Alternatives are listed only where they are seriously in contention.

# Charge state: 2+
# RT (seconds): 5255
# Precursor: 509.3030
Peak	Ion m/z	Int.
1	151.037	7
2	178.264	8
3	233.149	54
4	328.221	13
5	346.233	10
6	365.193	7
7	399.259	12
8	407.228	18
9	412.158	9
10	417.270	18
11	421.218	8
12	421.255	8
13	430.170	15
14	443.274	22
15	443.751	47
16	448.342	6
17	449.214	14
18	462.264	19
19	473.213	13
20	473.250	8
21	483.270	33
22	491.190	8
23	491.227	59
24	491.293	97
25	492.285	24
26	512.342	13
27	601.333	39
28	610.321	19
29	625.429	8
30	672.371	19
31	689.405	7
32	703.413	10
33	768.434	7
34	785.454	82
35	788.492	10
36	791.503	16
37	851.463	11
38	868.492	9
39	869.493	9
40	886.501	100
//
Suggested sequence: NPYLLALTI
Assignment confidence: 99%
Other possibilities: nothing close
Modifications: none; Molecular formula: C49H80N10O13; Precursor mass error: +0.8 ppm; Backbone bonds with an ion: 4 of 8; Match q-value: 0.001; Order not shown by the fragments: N1-L5
Fragment annotation: {"y2": 233.149, "y3-H2O": 328.221, "y3": 346.233, "y4-H2O": 399.259, "y4": 417.270, "y5-H2O": 512.342, "b5": 601.333, "y6-H2O": 625.429, "b6": 672.371, "b7-NH3": 768.434, "b7": 785.454, "y7-H2O": 788.492, "b8-H2O": 868.492, "b8-H2O M+1": 869.493, "b8": 886.501}

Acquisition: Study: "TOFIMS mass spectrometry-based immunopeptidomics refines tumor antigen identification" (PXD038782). Species: Homo sapiens. Sample conditions: extract: HLA ligand immunoaffinity purification; method: Orbitrap Fusion Lumos DDA. Undigested sample; no protease applied. Dissociation method: CID.